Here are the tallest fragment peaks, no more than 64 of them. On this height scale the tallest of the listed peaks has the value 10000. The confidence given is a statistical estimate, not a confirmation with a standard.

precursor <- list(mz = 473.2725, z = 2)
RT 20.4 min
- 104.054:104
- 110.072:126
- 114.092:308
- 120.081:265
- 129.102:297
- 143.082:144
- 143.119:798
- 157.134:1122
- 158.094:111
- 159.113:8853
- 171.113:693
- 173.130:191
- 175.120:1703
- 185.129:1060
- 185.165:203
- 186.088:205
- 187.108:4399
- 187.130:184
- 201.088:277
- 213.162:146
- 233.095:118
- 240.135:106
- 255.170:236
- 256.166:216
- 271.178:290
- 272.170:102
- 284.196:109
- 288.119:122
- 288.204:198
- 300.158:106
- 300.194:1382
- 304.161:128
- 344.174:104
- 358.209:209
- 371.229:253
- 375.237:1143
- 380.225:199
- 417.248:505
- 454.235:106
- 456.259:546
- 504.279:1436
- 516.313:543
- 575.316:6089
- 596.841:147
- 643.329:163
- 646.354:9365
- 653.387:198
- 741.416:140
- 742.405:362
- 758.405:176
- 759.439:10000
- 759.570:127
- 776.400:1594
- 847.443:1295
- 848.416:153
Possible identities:
1. SVLAAESLR (firm, 99%)
Modifications: none
Explained intensity: 83%
Bonds covered: 7 of 8
Protein: DNA phosphorothioation-dependent restriction protein DptH (SAMN02745219_01086, A0A1M6E0T0)
Residues: 366-374
Stretches of unproven order: S1-V2
Ions assigned:
- 104.054:104 ?
- 110.072:126 ?
- 114.092:308 ?
- 120.081:265 ?
- 129.102:297 ?
- 143.082:144 internal-AA
- 143.119:798 ?
- 157.134:1122 internal-LA-CO
- 158.094:111 y1-NH3
- 159.113:8853 a2
- 171.113:693 ?
- 173.130:191 ?
- 175.120:1703 y1
- 185.129:1060 internal-LA
- 185.165:203 internal-VL-CO
- 186.088:205 ?
- 187.108:4399 b2
- 187.130:184 ?
- 201.088:277 internal-AE
- 213.162:146 internal-VL
- 233.095:118 ?
- 240.135:106 ?
- 255.170:236 ?
- 256.166:216 internal-LAA
- 271.178:290 y2-NH3
- 272.170:102 ?
- 284.196:109 internal-VLA
- 288.119:122 internal-AES
- 288.204:198 y2
- 300.158:106 ?
- 300.194:1382 b3
- 304.161:128 ?
- 344.174:104 ?
- 358.209:209 y3-NH3
- 371.229:253 b4
- 375.237:1143 y3
- 380.225:199 y7²⁺
- 417.248:505 ?
- 454.235:106 ?
- 456.259:546 ?
- 504.279:1436 y4
- 516.313:543 ?
- 575.316:6089 y5
- 596.841:147 ?
- 643.329:163 ?
- 646.354:9365 y6
- 653.387:198 ?
- 741.416:140 ?
- 742.405:362 y7-NH3
- 758.405:176 ?
- 759.439:10000 y7
- 759.570:127 ?
- 776.400:1594 ?
- 847.443:1295 ?
- 848.416:153 ?

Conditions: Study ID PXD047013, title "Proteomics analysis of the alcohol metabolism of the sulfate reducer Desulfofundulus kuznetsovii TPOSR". Material from Desulfofundulus sp. TPOSR was analysed. Experimental condition: strain: TPOSR (DSM 110707); genome: GCF_011393055.1; material: cells; treatment: lactate (20 mM) as electron donor; time: mid-exponential phase. The proteins underwent trypsin digestion. MS/MS on Orbitrap Exploris 480, fragmentation by HCD.